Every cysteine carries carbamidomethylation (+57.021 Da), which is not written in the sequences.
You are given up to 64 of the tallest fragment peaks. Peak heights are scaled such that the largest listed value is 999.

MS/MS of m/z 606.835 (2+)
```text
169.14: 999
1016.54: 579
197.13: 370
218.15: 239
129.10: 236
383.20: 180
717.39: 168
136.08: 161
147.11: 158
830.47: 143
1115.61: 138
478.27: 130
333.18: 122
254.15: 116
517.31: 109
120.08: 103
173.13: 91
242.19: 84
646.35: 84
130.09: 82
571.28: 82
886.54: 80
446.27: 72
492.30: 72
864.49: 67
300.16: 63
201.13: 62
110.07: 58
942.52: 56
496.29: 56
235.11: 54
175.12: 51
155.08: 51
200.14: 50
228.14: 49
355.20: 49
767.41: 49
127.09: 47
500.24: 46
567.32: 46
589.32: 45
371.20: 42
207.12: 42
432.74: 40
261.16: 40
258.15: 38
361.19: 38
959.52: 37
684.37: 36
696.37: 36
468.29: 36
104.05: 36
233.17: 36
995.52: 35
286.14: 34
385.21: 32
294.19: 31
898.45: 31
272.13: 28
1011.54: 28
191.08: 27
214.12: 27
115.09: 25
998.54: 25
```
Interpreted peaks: y1-H2O 129.10 | y1-NH3 130.09 | y1 147.11 | a2 169.14 | b2 197.13 | y2-H2O 200.14 | y2-NH3 201.13 | y2 218.15 | b3 254.15 | internal AEA 272.13 | internal VGE 286.14 | internal GEL 300.16 | y3 333.18 | a4 355.20 | internal GELA 371.20 | b4 383.20 | internal LAEA 385.21 | y4 446.27 | a5 468.29 | b5-H2O 478.27 | b5 496.29 | y5 517.31 | b6 567.32 | y6 646.35 | b7 696.37 | y7 717.39 | b8 767.41 | y8 830.47 | y9 959.52 | b10 995.52 | y10-H2O 998.54 | y10 1016.54 | y11 1115.61
Hits:
  PVGELAEAIDAK, 99%
PTMs: none; Formula: C53H89N13O19; Calculated monoisotopic mass: 1211.6398 Da; Explained intensity: 73%; Residues the ladder does not order: none

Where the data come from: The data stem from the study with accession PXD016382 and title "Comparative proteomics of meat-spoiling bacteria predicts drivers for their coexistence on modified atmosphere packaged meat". Sample details: material: bacterial cells; medium: meat simulation medium; time: exponential growth phase. The digestion used trypsin. Peptides were fragmented with HCD and the spectra were recorded on Q Exactive HF-X.